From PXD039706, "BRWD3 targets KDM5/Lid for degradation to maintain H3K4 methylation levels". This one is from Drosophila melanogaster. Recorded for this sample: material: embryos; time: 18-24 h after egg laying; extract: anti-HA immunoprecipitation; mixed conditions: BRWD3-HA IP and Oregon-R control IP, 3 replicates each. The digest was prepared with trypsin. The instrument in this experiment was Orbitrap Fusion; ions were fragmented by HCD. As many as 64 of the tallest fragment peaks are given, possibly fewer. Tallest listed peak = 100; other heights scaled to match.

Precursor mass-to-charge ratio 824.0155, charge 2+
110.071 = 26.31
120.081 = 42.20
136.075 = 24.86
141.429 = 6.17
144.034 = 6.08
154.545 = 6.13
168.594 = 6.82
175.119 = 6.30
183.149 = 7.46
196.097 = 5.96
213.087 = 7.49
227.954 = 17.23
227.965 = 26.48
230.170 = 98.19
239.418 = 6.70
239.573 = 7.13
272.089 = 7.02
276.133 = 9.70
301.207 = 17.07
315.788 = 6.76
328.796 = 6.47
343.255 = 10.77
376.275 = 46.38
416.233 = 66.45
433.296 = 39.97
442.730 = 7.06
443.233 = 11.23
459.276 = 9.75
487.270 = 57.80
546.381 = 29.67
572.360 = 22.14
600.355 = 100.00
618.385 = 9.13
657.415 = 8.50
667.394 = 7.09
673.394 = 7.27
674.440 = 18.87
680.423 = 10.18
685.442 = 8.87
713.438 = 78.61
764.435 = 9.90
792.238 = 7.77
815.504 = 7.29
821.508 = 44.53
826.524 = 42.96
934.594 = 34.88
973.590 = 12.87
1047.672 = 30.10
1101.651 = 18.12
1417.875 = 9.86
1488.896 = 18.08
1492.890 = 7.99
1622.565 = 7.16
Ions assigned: y_1+ at 376.28 | y_2+ at 433.30 | y_3+ at 546.38 | y_4+ at 674.44 | y_5+ at 821.51 | y_6+ at 934.59 | y_7+ at 1047.67 | b_1+ at 301.21 | b_2+ at 416.23 | b_3+ at 487.27 | b_4+ at 600.36 | b_5+ at 713.44 | b_6+ at 826.52 | b_7+ at 973.59 | b_8+ at 1101.65 | y_4-NH3+ at 657.42 | a_3+ at 459.28 | a_4+ at 572.36 | a_5+ at 685.44 | p-NH3++ at 815.50 | int FQ at 276.13 | Imm-F at 120.08 | cleaved tag at 230.17
First choice: (tmt)-ADAIIIFQLGK(tmt)
Probability correct: 0.99
Formula: C72[13C]8H133N15[15N]2O19
Precursor error: -0.5 ppm
Cleavages seen: 10 of 10
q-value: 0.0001
Protein match: E3 SUMO-protein ligase RanBP2 (Nup358, A0A0B4K7J2)
Position in protein: 639-649
Taxon: Drosophila melanogaster
Residues whose order the peaks leave open: none